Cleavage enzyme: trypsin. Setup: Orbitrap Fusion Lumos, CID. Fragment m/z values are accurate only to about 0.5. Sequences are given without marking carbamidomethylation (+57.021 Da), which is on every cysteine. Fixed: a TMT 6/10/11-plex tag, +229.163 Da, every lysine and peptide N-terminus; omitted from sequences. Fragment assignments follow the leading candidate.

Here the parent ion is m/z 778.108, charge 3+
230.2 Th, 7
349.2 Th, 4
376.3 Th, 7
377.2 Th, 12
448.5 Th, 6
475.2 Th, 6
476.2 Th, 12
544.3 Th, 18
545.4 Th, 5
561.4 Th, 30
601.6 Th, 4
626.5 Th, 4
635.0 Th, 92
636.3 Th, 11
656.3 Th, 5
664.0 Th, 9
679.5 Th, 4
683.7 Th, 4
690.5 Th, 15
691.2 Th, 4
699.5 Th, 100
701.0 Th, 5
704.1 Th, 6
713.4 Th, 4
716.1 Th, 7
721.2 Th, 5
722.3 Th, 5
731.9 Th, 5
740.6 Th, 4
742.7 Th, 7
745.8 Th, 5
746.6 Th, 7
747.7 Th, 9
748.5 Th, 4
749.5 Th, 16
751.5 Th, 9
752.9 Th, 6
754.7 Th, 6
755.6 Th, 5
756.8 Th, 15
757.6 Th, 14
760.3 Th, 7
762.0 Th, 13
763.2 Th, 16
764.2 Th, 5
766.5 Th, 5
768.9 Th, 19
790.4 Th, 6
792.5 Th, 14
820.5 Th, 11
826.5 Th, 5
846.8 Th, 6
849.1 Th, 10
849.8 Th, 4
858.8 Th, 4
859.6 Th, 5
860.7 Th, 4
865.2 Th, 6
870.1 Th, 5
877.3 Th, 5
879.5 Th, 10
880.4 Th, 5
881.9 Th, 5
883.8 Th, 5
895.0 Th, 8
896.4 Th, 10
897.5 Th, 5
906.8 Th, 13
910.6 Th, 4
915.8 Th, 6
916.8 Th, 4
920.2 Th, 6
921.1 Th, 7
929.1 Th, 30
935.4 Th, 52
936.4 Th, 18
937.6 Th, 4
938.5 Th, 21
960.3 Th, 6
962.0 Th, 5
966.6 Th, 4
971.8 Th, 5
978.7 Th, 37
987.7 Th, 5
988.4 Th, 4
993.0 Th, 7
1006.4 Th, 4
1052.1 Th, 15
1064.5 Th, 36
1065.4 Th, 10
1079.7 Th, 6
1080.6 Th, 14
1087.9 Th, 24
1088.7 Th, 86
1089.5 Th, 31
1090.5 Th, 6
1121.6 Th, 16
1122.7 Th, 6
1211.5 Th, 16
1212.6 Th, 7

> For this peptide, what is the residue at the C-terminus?
Lysine, i.e. K.

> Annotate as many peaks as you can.
376.3 = y1 +K | 544.3 = y3 +PA | 896.4 = y6 +PVR | 1121.6 = y8 +PQ | 561.4 = y8^2 | 635.0 = y9^2 +F | 699.5 = y10^2 +E | 756.8 = y11^2 +D | 792.5 = y12^2 +A | 849.1 = y13^2 +L | 929.1 = y14^2 +C | 978.7 = y15^2 +V | 377.2 = b1 +F | 476.2 = b2 +V | 636.3 = b3 +C | 749.5 = b4 +L | 820.5 = b5 +A | 935.4 = b6 +D | 1064.5 = b7 +E | 1211.5 = b8 +F | 895.0 = b13^2 | 879.5 = y6-17 | 690.5 = y10-18^2 | 349.2 = a1 | 545.4 = y3 13C | 880.4 = y6-17 13C | 897.5 = y6 13C | 936.4 = b6 13C | 1065.4 = b7 13C | 1122.7 = y8 13C | 1212.6 = b8 13C

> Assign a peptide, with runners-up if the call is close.
FVCLADEFPQPVRPAK (0.99)

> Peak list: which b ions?
b1, b2, b3, b4, b5, b6, b7, b8 and b13.

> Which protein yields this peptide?
Uncharacterized protein C11orf96 (C11orf96, Q7Z7L8), residues 22 to 37.

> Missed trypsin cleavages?
Zero.